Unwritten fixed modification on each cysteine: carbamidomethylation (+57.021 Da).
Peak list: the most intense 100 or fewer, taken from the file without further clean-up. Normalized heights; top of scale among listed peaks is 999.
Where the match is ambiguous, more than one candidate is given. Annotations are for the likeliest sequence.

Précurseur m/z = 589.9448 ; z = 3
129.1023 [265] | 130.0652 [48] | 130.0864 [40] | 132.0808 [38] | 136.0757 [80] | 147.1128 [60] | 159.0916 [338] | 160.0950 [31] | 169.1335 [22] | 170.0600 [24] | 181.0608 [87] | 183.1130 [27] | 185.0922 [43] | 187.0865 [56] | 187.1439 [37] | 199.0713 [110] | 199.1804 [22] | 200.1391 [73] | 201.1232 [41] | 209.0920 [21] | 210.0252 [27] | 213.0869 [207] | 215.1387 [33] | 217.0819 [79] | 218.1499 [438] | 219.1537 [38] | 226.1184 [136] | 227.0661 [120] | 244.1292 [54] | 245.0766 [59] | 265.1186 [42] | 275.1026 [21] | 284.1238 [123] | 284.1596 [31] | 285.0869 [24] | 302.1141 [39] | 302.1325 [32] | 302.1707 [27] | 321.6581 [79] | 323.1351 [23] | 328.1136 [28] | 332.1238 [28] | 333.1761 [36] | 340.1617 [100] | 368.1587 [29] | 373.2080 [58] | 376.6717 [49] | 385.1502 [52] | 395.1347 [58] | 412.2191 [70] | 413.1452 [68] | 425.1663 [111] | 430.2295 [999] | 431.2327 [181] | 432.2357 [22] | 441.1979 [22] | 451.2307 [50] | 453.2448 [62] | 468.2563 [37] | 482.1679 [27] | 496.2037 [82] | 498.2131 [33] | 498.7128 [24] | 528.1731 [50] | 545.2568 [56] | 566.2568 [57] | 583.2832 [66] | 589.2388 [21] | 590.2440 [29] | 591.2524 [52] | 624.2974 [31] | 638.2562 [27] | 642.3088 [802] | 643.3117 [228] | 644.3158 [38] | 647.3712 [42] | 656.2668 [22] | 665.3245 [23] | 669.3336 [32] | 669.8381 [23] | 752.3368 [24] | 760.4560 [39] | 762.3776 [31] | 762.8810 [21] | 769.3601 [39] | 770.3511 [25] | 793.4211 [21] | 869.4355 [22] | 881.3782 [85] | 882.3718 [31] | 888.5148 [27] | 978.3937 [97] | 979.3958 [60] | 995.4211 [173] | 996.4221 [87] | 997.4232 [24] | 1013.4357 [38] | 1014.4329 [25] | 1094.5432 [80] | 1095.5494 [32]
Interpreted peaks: 147.1128 y1 +K, 218.1499 y2 +A, 333.1761 y3 +D, 430.2295 y4 +P, 545.2568 y5 +D, 642.3088 y6 +P, 321.6581 y6²⁺, 869.4355 y8 +NI, 1094.5432 y10 +PQ, 669.3336 y12²⁺ +DK, 762.3776 y13²⁺ +W, 245.0766 b2 +ED, 1013.4357 b8, 129.1023 y1-H2O, 130.0864 y1-NH3, 200.1391 y2-H2O, 201.1232 y2-NH3, 412.2191 y4-H2O, 624.2974 y6-H2O, 227.0661 b2-H2O, 413.1452 b3-H2O, 528.1731 b4-H2O, 656.2668 b5-H2O, 881.3782 b7-H2O, 995.4211 b8-H2O, 498.2131 b8-H2O²⁺, 217.0819 a2, 185.0922 int(PD-CO), 213.0869 int(PD), 226.1184 int(PQ), 244.1292 int(DK), 284.1238 int(PDA), 302.1141 int(DW), 328.1136 int(DPD), 340.1617 int(PQN), 425.1663 int(PDPD), 453.2448 int(PQNI), 468.2563 int(KPQN), 496.2037 int(PDPDA), 665.3245 int(PQNIPD), 159.0916 imm(W), 160.0950 imm(W) iso1, 219.1537 y2 iso1, 431.2327 y4 iso1, 432.2357 y4 iso2, 498.7128 b8-H2O²⁺ iso1, 643.3117 y6 iso1, 644.3158 y6 iso2, 669.8381 y12²⁺ iso1, 762.8810 y13²⁺ iso1, 996.4221 b8-H2O iso1, 997.4232 b8-H2O iso2, 1014.4329 b8 iso1, 1095.5494 y10 iso1
Candidate: EDWDKPQNIPDPDAK
Confidence: confident
Formula: C77H114N20O28
Cleavages seen: 11 of 14
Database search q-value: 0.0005
Observed mass: 1766.813 Da
Peptide ends: one end was not made by the enzyme
Stretches of unproven order: E1-D2, D4-K5, P6-Q7

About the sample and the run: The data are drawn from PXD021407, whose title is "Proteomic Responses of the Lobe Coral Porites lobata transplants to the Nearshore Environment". The sample was taken from Porites lobata. Sample conditions: material: coral fragment; extract: host S9 post-mitochondrial protein fraction, tryptic digest. Enzyme used for proteolysis: trypsin. Instrument: Q Exactive, HCD.